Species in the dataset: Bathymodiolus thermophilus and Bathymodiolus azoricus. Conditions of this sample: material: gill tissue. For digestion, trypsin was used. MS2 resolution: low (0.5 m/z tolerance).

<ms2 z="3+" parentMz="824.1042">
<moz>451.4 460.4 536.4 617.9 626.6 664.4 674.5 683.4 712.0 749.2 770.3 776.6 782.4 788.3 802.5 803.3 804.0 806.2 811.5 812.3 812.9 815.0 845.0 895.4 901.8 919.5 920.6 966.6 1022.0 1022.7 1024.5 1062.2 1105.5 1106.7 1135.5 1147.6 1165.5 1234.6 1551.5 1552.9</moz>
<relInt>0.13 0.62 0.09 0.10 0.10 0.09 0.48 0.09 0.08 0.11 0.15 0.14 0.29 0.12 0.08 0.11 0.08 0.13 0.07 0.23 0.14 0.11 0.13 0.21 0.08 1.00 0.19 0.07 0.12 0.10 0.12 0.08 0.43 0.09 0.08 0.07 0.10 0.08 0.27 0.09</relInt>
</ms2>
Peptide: IGVGEAVGVIAAQSIGEPGTQLTM(+15.99)R [highly likely, 90%]
Formula: C105H180N30O36S
Calculated mass: 2469.2897 Da
Precursor error: +0.4 ppm
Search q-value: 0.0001
Precursor neutral mass: 2469.291 Da
Order not shown by the fragments: I1-V9, A12-Q13, S14-I15, P18-T20, T23-R25
Peak identities:
460.4 → y8²⁺
536.4 → y4
617.9 → b14-H2O²⁺
626.6 → b7 or b14²⁺
664.4 → y5
674.5 → b15-H2O²⁺
683.4 → b8 or b15²⁺
712.0 → b16²⁺
776.6 → b17²⁺
782.4 → b9
788.3 → y15²⁺
845.0 → y16²⁺
895.4 → b10
919.5 → y8
920.6 → y8 iso1
966.6 → b11
1024.5 → b22²⁺
1105.5 → y10
1106.7 → y10 iso1
1147.6 → b13-H2O
1165.5 → b13